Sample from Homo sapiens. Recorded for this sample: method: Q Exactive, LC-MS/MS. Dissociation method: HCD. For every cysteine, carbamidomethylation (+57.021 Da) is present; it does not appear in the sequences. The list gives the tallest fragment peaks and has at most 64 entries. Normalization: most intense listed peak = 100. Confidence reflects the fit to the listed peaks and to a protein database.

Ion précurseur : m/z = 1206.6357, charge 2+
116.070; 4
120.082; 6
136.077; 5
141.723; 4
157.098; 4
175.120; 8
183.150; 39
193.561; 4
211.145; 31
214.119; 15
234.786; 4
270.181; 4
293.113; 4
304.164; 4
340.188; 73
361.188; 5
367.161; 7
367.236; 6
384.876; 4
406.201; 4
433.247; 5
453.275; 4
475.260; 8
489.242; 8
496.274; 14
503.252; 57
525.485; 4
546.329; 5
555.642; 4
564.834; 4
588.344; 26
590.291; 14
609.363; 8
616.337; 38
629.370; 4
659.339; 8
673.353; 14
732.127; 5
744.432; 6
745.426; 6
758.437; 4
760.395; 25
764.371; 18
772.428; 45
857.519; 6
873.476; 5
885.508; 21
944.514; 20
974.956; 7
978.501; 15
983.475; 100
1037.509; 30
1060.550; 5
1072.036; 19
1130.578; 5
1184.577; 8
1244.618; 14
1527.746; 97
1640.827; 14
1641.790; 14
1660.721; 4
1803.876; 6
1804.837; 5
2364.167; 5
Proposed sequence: GVIPLEYLPGENADALGLTGQER, 0.99
Mods: none; Formula: C106H170N28O36; Calculated monoisotopic mass: 2411.2333 Da; Explained intensity: 55%; Backbone bonds with an ion: 15 of 22; Organism: Homo sapiens; Neutral mass: 2411.257 Da; Residues whose order the peaks leave open: G1-V2, L5-E6, P9-E11, A13-D14, G17-L18, G20-Q21
Assignments: 1527.746 y15; 340.188 internal-PLE; 503.252 internal-PLEY; 772.428 b7; 616.337 internal-PLEYL; 760.395 y7; 885.508 b8; 944.514 y9; 1072.036 y20^2; 764.371 y15^2; 1244.618 y12; 1640.827 y16; 590.291 y5; 489.242 y4; 175.120 y1; 609.363 b6; 857.519 a8; 367.236 b4; 744.432 a7; 1803.876 y17; 1130.578 y11; 873.476 y8; 136.077 immonium Y; 270.181 b3; 304.164 y2; 157.098 b2; 406.201 internal-LEY